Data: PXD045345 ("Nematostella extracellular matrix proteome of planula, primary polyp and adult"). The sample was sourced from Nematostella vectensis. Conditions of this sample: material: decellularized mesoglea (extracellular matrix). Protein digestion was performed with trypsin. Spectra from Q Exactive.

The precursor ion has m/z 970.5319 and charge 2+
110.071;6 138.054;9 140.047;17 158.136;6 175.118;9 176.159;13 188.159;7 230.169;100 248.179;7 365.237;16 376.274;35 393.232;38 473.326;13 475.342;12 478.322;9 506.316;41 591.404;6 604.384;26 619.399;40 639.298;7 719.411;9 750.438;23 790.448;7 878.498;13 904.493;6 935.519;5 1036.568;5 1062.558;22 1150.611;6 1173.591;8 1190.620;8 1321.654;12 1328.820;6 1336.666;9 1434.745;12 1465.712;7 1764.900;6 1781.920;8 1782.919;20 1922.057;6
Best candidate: (+229.16)-YLLMQGTNADEVK(+229.16) [0.99]
Modifications: a TMT 6/10/11-plex tag on the N-terminus and a TMT 6/10/11-plex tag on K13
Formula: C80[13C]8H144N18[15N]2O26S
Error: +0.1 ppm
Share of listed intensity explained: 78%
Cleavages seen: 12 of 12
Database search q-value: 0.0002
Protein match: Vacuolar protein sorting-associated protein 18 homolog (NEMVEDRAFT_v1g85536, A7RKZ9)
Location: 655-667
Taxon: Nematostella vectensis
Stretches of unproven order: none
Ion assignments: cleaved tag = 230.169, a1 = 365.237, y1 = 376.274, b1 = 393.232, y2 = 475.342, a2 = 478.322, b2 = 506.316, a3 = 591.404, y3 = 604.384, b3 = 619.399, y4 = 719.411, b4 = 750.438, y5 = 790.448, b5 = 878.498, y6 = 904.493, b6 = 935.519, b7 = 1036.568, y8 = 1062.558, b8 = 1150.611, y9-NH3 = 1173.591, y9 = 1190.620, y10 = 1321.654, b10 = 1336.666, y11 = 1434.745, b11 = 1465.712